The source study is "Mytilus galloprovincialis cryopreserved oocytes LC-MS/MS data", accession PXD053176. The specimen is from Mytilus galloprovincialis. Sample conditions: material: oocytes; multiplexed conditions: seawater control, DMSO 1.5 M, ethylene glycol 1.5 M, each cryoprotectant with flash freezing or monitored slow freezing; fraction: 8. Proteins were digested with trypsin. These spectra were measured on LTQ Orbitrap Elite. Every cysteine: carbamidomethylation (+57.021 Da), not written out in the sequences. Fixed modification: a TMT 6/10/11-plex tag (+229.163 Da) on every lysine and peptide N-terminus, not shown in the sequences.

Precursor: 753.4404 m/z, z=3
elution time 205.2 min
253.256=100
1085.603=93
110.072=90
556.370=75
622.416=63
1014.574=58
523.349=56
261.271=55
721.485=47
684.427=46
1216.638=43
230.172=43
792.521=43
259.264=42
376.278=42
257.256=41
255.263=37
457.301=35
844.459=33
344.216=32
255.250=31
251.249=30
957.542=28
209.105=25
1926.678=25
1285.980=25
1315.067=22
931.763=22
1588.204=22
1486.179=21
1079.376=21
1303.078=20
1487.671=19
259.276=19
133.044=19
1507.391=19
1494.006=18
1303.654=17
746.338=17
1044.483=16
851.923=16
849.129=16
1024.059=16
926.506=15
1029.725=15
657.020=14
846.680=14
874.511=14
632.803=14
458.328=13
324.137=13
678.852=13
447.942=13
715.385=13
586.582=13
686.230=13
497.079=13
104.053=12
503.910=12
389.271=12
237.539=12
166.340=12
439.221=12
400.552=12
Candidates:
  NIVQCLGAMLHAVVFK [99%]
Calculated mass: 2257.2845 Da
Mass error: +6.6 ppm
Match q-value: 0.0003
Protein match: 26S proteasome non-ATPase regulatory subunit 14 (MGAL_10B027630, A0A8B6D262)
Protein positions: 311-326
Species: Mytilus galloprovincialis
Ions assigned: [(376.28, "y1"), (523.35, "y2"), (622.42, "y3"), (721.49, "y4"), (792.52, "y5"), (344.22, "b1"), (457.30, "b2"), (556.37, "b3"), (684.43, "b4"), (844.46, "b5"), (957.54, "b6"), (1014.57, "b7"), (1085.60, "b8"), (1216.64, "b9"), (209.11, "HA internal"), (104.05, "immonium M"), (110.07, "immonium H"), (133.04, "immonium C(cam)"), (230.17, "cleaved tag")]